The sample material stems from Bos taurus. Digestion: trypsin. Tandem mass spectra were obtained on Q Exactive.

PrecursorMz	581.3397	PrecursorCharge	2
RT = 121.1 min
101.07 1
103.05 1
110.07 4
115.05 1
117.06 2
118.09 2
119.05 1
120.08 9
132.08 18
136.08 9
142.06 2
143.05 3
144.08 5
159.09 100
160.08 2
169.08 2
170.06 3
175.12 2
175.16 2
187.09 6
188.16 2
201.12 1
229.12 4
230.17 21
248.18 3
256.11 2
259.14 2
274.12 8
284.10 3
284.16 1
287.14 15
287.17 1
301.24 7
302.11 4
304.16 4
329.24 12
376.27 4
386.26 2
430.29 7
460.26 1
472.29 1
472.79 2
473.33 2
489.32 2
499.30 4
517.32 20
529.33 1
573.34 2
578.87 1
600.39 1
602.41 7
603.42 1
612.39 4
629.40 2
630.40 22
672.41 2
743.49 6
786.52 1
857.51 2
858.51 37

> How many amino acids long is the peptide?
Residue count: 8.

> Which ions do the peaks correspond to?
- 118.09: y(1) +V
- 304.16: y(2) +W
- 329.24: b(1) +[+229.1629]-V
- 430.29: b(2) +T
- 517.32: b(3) +S
- 630.40: b(4) +I
- 743.49: b(5) +L
- 858.51: b(6) +D
- 499.30: b(3)-H2O
- 612.39: b(4)-H2O
- 301.24: a(1)
- 489.32: a(3)
- 602.41: a(4)
- 201.12: int(SI)
- 229.12: int(LD)
- 274.12: int(DW-CO)
- 302.11: int(DW)
- 159.09: imm W
- 230.17: whole tag

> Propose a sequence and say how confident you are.
[+229.1629]-VTSILDWV
Est. probability: 0.99

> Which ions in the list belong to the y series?
y1 and y2.